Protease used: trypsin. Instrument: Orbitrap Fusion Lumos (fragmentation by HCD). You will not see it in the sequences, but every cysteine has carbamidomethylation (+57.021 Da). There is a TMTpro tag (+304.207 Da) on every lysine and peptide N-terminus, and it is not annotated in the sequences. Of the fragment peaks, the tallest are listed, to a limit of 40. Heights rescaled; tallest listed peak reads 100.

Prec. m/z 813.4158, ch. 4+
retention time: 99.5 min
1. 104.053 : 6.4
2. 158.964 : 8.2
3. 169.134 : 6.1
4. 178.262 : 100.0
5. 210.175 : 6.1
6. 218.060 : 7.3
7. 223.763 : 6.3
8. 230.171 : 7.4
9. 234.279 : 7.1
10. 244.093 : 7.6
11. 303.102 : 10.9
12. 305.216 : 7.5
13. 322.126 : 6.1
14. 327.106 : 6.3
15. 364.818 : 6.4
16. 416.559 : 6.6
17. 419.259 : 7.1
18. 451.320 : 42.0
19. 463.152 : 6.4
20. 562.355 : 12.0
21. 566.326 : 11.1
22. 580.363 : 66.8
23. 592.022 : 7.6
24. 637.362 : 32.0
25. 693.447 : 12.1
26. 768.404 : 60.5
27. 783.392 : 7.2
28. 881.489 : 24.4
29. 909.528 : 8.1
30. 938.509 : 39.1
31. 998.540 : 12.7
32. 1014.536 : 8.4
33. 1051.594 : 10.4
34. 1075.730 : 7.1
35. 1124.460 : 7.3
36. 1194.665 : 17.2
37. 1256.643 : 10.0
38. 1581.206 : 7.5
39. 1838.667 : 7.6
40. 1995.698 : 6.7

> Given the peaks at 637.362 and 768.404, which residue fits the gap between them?
Here the gap is 131.042, a match for methionine (M) with its residue mass of 131.040.

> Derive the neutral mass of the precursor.
Mass (neutral) 3249.634 Da, computed as (m/z − 1.00728) × 4.

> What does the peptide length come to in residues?
Length: 25 residues.

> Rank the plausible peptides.
NFAMIGLGCGEGGEVVVTDMDTIEK 99%

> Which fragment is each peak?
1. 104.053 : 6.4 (imm(M))
2. 158.964 : 8.2 (unknown)
3. 169.134 : 6.1 (unknown)
4. 178.262 : 100.0 (unknown)
5. 210.175 : 6.1 (unknown)
6. 218.060 : 7.3 (internal GC)
7. 223.763 : 6.3 (unknown)
8. 230.171 : 7.4 (unknown)
9. 234.279 : 7.1 (unknown)
10. 244.093 : 7.6 (internal GEG)
11. 303.102 : 10.9 (unknown)
12. 305.216 : 7.5 (tag ion)
13. 322.126 : 6.1 (unknown)
14. 327.106 : 6.3 (unknown)
15. 364.818 : 6.4 (unknown)
16. 416.559 : 6.6 (unknown)
17. 419.259 : 7.1 (b1)
18. 451.320 : 42.0 (y1)
19. 463.152 : 6.4 (internal TDMD)
20. 562.355 : 12.0 (y2-H2O)
21. 566.326 : 11.1 (b2)
22. 580.363 : 66.8 (y2)
23. 592.022 : 7.6 (unknown)
24. 637.362 : 32.0 (b3)
25. 693.447 : 12.1 (y3)
26. 768.404 : 60.5 (b4)
27. 783.392 : 7.2 (unknown)
28. 881.489 : 24.4 (b5)
29. 909.528 : 8.1 (y5)
30. 938.509 : 39.1 (b6)
31. 998.540 : 12.7 (unknown)
32. 1014.536 : 8.4 (unknown)
33. 1051.594 : 10.4 (b7)
34. 1075.730 : 7.1 (unknown)
35. 1124.460 : 7.3 (unknown)
36. 1194.665 : 17.2 (unknown)
37. 1256.643 : 10.0 (y8)
38. 1581.206 : 7.5 (unknown)
39. 1838.667 : 7.6 (unknown)
40. 1995.698 : 6.7 (unknown)